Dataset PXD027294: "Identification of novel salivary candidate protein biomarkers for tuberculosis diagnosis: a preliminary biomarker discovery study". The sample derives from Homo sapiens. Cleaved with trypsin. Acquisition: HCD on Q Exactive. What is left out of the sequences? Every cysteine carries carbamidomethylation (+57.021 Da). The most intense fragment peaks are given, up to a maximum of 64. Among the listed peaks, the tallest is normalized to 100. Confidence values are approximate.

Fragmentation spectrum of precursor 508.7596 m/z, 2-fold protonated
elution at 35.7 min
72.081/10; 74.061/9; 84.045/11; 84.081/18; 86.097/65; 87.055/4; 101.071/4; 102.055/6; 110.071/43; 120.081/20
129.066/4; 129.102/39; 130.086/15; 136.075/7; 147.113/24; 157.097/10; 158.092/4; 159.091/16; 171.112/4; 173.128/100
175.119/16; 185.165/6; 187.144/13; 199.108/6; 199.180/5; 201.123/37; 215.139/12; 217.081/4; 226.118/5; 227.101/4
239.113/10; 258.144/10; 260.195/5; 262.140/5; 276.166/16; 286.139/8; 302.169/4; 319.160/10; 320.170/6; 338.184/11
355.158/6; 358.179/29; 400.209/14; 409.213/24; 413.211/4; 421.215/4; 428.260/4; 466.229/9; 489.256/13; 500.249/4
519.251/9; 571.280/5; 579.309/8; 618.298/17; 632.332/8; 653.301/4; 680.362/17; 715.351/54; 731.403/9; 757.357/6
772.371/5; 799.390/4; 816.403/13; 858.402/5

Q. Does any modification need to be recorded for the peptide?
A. None.

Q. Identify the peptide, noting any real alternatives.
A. SLTPEQWR
P(correct): 98%

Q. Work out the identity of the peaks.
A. 74.06 = imm T, 84.05 = imm E-H2O, 86.10 = imm L/I, 101.07 = imm Q, 102.06 = imm E, 158.09 = y1-NH3, 159.09 = imm W, 171.11 = int. TP-CO, 173.13 = a2, 175.12 = y1, 187.14 = int. LT-CO, 199.11 = int. TP, 201.12 = b2, 215.14 = int. LT, 227.10 = int. PE, 302.17 = b3, 355.16 = int. PEQ, 358.18 = y5^2, 489.26 = y3, 500.25 = p-NH3^2, 618.30 = y4, 715.35 = y5, 816.40 = y6

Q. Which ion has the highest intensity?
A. The ion a2 accounts for m/z 173.128: the first 2 residues (SL), charge 1+, minus CO.

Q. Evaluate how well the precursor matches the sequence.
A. The deviation from the calculated m/z of 508.7616 is -4.0 ppm.